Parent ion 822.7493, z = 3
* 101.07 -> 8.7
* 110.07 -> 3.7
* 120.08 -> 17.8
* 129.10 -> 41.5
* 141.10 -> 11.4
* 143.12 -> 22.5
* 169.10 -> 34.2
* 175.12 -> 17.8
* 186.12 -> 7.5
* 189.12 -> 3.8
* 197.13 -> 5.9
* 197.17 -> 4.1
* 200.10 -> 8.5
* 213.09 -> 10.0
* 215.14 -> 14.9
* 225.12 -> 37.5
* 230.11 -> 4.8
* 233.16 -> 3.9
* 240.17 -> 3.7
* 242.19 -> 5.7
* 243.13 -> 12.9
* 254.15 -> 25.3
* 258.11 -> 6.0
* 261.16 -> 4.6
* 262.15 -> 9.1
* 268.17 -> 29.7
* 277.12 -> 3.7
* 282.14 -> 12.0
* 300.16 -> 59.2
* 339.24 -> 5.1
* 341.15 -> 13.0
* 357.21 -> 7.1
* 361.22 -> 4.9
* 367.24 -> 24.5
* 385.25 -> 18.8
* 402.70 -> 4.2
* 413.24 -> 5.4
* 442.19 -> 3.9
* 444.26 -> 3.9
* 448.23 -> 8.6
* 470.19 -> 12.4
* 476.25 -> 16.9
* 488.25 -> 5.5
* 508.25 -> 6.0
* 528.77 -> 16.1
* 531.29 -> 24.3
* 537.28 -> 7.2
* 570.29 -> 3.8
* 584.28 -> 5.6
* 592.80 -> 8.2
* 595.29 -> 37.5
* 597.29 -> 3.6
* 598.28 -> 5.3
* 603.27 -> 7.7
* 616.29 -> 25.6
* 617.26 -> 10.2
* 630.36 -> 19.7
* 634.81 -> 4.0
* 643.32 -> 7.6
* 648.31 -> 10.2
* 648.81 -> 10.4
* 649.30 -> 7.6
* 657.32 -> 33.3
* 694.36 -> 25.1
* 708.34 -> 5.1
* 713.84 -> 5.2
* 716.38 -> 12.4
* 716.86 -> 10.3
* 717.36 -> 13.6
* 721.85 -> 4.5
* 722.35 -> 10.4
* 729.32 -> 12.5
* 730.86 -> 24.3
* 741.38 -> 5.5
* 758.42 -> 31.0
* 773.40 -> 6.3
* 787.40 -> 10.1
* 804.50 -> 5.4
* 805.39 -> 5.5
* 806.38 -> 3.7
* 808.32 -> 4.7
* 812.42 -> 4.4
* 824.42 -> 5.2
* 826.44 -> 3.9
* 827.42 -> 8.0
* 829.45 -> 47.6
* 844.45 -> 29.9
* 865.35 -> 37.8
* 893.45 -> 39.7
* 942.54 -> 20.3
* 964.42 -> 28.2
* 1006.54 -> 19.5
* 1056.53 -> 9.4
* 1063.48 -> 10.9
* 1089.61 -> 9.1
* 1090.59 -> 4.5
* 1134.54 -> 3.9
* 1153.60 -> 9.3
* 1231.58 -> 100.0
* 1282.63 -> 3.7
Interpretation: KLDSSK(cam)QPDQEFLAQVSM(ox)VSR
Confidence: 0.80
Fragment assignments: 175.12 is y1, 262.15 is y2, 361.22 is y3, 508.25 is y4, 595.29 is y5, 694.36 is y6, 893.45 is y8, 1006.54 is y9, 1153.60 is y10, 1282.63 is y11, 242.19 is b2, 357.21 is b3, 531.29 is b5, 716.38 is b6, 844.45 is b7, 1056.53 is b9, 528.77 is b9++, 592.80 is b10++, 657.32 is b11++, 730.86 is b12++, 787.40 is b13++, 444.26 is y4-CH4SO, 630.36 is y6-CH4SO, 758.42 is y7-CH4SO, 805.39 is y7-NH3, 402.70 is y7-H2O++, 829.45 is y8-CH4SO, 942.54 is y9-CH4SO, 826.44 is b7-H2O, 827.42 is b7-NH3, 584.28 is b10-NH3++, 648.31 is b11-H2O++, 648.81 is b11-NH3++, 721.85 is b12-H2O++, 722.35 is b12-NH3++, 341.15 is int(QPD), 470.19 is int(PDQE), 488.25 is int(SSK(cam)Q), 617.26 is int(PDQEF), 101.07 is imm Q, 120.08 is imm F

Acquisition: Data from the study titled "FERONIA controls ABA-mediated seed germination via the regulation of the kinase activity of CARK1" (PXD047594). The origin of the sample is Arabidopsis thaliana. Experimental condition: material: immunoprecipitated protein; extract: immunoprecipitation, tryptic digest. The digesting enzyme was trypsin. The spectra come from Q Exactive HF, and fragmentation was by HCD.